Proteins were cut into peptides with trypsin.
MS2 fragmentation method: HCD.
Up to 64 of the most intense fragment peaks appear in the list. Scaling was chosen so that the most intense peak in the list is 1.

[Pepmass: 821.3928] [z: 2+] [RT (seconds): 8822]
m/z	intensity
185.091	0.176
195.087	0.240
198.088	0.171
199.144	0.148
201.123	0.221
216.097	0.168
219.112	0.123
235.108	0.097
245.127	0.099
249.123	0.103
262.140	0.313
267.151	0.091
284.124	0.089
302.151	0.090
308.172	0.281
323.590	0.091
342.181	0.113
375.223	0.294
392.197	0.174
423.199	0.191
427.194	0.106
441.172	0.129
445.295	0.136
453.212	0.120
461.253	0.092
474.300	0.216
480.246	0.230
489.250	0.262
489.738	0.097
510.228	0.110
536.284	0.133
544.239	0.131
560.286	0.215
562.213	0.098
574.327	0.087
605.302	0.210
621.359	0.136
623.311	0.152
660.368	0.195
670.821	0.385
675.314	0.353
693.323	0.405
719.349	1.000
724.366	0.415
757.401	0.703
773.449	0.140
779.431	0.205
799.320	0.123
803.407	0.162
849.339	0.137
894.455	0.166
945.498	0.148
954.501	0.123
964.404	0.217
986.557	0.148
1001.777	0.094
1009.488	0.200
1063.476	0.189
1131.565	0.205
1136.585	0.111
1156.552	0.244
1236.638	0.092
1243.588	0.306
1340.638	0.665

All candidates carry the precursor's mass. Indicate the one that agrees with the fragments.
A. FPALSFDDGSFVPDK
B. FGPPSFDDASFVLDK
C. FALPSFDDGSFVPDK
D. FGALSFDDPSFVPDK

(B)
Matched b and y ion counts: 2 for A, 13 for B, 2 for C and 4 for D.

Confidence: very high, 99%
Interpreted peaks: 262.140: y2, 375.223: y3, 474.300: y4, 621.359: y5, 779.431: y7, 894.455: y8, 1009.488: y9, 1156.552: y10, 1243.588: y11, 1340.638: y12, 670.821: y12++, 719.349: y13++, 302.151: b3, 544.239: int. PPSFD, 562.213: int. PSFDD